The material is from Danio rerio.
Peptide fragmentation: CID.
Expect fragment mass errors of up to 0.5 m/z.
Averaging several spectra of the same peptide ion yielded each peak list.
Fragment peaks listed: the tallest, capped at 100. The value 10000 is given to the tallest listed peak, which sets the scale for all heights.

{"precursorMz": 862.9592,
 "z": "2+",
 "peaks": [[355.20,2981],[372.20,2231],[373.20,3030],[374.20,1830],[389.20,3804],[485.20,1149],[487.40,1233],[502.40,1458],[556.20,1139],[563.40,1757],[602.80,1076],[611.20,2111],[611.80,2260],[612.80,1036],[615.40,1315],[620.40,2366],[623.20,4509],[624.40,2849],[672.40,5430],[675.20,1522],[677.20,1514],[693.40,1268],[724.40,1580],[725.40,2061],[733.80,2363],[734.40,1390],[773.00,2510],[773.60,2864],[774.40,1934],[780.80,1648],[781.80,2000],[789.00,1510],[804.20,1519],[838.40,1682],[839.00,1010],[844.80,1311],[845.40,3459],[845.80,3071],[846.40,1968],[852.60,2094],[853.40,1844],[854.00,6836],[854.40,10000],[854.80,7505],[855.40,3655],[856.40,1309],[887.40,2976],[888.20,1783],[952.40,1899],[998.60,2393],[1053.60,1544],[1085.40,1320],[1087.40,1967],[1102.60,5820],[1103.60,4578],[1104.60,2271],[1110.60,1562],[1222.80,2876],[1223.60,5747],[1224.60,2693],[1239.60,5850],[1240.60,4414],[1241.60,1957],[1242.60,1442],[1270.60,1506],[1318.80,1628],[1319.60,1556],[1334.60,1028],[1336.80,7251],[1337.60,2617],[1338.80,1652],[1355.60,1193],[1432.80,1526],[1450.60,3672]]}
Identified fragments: 355.20: b(3)-18 | 372.20: y(3)-17 | 373.20: b(3) | 389.20: y(3) | 485.20: y(4)-17 | 502.40: y(4) | 615.40: y(5) | 620.40: y(11)^2 | 623.20: b(5) | 672.40: y(6) | 693.40: b(6)-17 | 773.60: y(7) | 838.40: b(7) | 854.40: precursor-18^2 | 854.80: precursor-17^2 | 887.40: y(8) | 952.40: b(8) | 1053.60: b(9) | 1102.60: y(10) | 1103.60: y(10) isotope | 1110.60: b(10) | 1223.60: b(11) | 1224.60: b(11) isotope | 1239.60: y(11) | 1240.60: y(11) isotope | 1318.80: b(12)-18 | 1336.80: b(12) | 1432.80: b(13)-18 | 1450.60: b(13)
Assignment: MQLLHSQNTGLINQK 0.99
Mods: none
Chemical formula: C73H125N23O23S
Cleavages seen: 10 of 14
Stretches of unproven order: M1-L3, S6-Q7, Q14-K15